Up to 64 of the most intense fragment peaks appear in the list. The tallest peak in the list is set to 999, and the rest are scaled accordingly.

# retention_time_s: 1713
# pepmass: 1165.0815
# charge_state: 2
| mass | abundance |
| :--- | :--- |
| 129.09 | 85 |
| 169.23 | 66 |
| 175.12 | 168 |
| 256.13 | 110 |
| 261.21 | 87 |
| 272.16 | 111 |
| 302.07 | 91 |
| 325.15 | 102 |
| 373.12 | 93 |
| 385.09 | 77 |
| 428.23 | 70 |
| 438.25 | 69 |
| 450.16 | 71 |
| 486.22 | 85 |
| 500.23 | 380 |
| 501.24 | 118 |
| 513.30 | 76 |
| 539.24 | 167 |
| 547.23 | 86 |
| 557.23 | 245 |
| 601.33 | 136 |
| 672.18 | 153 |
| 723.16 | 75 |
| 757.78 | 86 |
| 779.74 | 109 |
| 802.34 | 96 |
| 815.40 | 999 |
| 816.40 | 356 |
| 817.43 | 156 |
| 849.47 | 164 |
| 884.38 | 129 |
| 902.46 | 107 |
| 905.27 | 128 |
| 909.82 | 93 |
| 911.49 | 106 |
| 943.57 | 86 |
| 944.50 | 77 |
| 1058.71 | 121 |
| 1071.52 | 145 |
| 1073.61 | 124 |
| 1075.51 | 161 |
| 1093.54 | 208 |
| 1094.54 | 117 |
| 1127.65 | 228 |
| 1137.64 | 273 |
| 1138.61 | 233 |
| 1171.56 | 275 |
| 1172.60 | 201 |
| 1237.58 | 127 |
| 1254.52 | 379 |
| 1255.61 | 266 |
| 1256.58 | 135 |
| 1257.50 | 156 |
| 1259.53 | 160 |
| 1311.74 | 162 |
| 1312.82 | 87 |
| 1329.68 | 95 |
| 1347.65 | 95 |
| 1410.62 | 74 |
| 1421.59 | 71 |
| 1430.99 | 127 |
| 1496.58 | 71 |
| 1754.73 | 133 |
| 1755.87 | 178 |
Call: ETATTAPVQTASPAQ[Deamidated]TTATPAAGGK - moderate, 80%
Precursor neutral mass: 2328.148 Da
Peak identities: 500.23 y6, 1171.56 y13, 1255.61 b13, 557.23 b6-H2O, 1172.60 y13 iso1, 1755.87 y19 iso1, 672.18 b7 or y8, 1071.52 b11, 601.33 y7, 1256.58 b13 iso1, 1754.73 y19, 1237.58 b13-H2O, 501.24 y6 iso1, 1329.68 y15, 302.07 b3, 261.21 y3, 547.23 a6, 486.22 b5-H2O, 129.09 y1-H2O

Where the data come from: Digest: trypsin. The peptide ions were fragmented by HCD; the mass spectrometer was Orbitrap Fusion. Low-resolution MS/MS; allow 0.5 m/z on fragment masses.